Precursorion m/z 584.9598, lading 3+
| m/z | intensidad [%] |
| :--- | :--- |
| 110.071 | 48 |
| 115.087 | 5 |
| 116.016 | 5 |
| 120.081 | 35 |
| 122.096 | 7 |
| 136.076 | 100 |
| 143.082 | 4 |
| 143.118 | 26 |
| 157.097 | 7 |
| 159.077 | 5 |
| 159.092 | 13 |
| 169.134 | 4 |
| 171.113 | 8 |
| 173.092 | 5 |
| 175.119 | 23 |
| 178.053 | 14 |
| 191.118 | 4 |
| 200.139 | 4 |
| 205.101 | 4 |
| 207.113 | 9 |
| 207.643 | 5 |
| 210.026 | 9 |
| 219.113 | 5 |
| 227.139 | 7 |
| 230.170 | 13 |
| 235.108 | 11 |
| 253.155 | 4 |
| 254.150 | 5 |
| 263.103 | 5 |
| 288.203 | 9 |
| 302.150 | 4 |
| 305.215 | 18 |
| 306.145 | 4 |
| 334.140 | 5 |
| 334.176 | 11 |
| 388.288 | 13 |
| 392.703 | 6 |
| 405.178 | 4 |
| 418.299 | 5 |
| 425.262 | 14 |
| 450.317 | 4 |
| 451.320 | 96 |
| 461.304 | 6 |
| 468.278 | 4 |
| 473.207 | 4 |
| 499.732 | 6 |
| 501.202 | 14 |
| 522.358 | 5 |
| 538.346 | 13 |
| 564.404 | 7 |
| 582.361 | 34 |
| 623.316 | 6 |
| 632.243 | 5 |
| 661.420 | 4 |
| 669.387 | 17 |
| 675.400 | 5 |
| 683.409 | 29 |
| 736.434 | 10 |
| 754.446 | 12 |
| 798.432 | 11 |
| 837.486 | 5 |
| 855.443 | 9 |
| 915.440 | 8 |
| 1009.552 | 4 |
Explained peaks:
451.32  y1 +K[TMTpro]
582.36  y2 +M
683.41  y3 +T
754.45  y4 +A
171.11  b2 +GL
334.18  b3 +Y
623.32  b6 +AAF
736.43  y4-H2O
837.49  y5-H2O
143.12  a2
115.09  internal-AA-CO
143.08  internal-AA
173.09  internal-TA
191.12  internal-AF-CO
207.11  internal-YA-CO
219.11  internal-AF
235.11  internal-YA
263.10  internal-FD
306.15  internal-YAA
334.14  internal-AFD
405.18  internal-AAFD
120.08  F immonium
136.08  Y immonium
305.22  cleaved tag
Candidates, best first:
- GLYAAFDC[Carbamidomethyl]TATMK[TMTpro]	firm, 99%
Modifications: carbamidomethylation on C8 and a TMTpro tag on K13; Formula: C71[13C]7H122N16[15N]2O23S2; Calculated mass: 1751.8547 Da; Precursor error: +1.6 ppm; Explained intensity: 56%; Cleavages seen: 7 of 12; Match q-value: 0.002; Neutral mass: 1751.858 Da; Stretches of unproven order: G1-L2, A4-F6, D7-T9

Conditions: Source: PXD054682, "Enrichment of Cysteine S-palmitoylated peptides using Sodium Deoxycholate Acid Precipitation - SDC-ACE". The study's record names Acyrthosiphon pisum and Mus musculus. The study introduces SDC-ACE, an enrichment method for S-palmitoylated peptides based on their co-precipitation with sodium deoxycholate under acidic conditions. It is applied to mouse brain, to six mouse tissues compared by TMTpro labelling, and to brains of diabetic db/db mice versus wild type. Conditions of this sample: material: tissue membrane protein fraction (pooled TMT mix of six tissues); tmt channels: kidney, heart, brain, liver, brown adipose tissue, white adipose tissue (2 replicates each), tissue mixture; extract: SDC-ACE enriched de-palmitoylated peptides; method: TMTpro labelling, high pH RP fractionation, Orbitrap Exploris 480, HCD; fraction: high pH fraction 04. Digestion of the proteins employed trypsin. Fragmented by HCD.